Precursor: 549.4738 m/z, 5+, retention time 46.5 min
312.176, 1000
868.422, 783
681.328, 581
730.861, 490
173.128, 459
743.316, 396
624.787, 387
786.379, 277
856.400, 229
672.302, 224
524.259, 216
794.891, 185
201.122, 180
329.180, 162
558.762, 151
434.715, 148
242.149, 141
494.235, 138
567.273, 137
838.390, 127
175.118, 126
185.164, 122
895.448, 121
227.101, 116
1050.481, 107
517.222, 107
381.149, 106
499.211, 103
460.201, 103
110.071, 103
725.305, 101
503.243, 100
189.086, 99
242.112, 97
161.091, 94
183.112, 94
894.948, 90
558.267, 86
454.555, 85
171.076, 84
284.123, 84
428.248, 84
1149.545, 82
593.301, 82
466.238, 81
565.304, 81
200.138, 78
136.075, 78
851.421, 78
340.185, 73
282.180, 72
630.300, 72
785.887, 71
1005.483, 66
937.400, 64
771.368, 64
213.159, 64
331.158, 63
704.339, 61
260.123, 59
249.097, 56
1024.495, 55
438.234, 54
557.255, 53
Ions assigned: {"110.07": "Imm-H", "161.09": "a2", "171.08": "b2-18", "173.13": "int(SL-28)", "175.12": "y1", "183.11": "int(SL-18)", "185.16": "int(LV-28)", "189.09": "b2", "201.12": "int(SL)", "213.16": "int(LV)", "227.10": "int(PE)", "242.11": "b3-18", "242.15": "int(LQ)", "260.12": "b3", "284.12": "int(EGP)", "312.18": "y2", "329.18": "int(SLQ)", "331.16": "b4", "340.19": "int(PEL)", "381.15": "int(DQH)", "428.25": "int(VSLQ)", "434.72": "y8^2", "454.56": "y12^3", "460.20": "b5", "494.24": "y9-18^2", "499.21": "b6-18", "503.24": "y9^2", "517.22": "b6", "557.26": "int(PVGTSD)", "558.27": "y10-18^2", "558.76": "y10-17^2", "567.27": "y10^2", "624.79": "y11^2", "672.30": "y6", "681.33": "y12^2", "725.31": "b8-18", "730.86": "y13^2", "743.32": "b8", "771.37": "y7", "785.89": "y14-18^2", "786.38": "y14-17^2", "794.89": "y14^2", "838.39": "b9-18", "856.40": "b9", "868.42": "y8", "894.95": "y16^2", "895.45": "y16^2 iso1", "1005.48": "y9", "1024.50": "b11-18"}
Peptide call: TSAAEGPELVSLQVLDQHPVGTSDHR
How sure: confident, 99%
Mass error: -9.0 ppm; Backbone bonds with an ion: 19 of 25; Protein match: MHC class I polypeptide-related sequence A (MICA, Q29983); Species: Homo sapiens; Neutral mass: 2742.333 Da

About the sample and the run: The sample was prepared from Homo sapiens. Enzyme: trypsin. The experiment used HCD for fragmentation.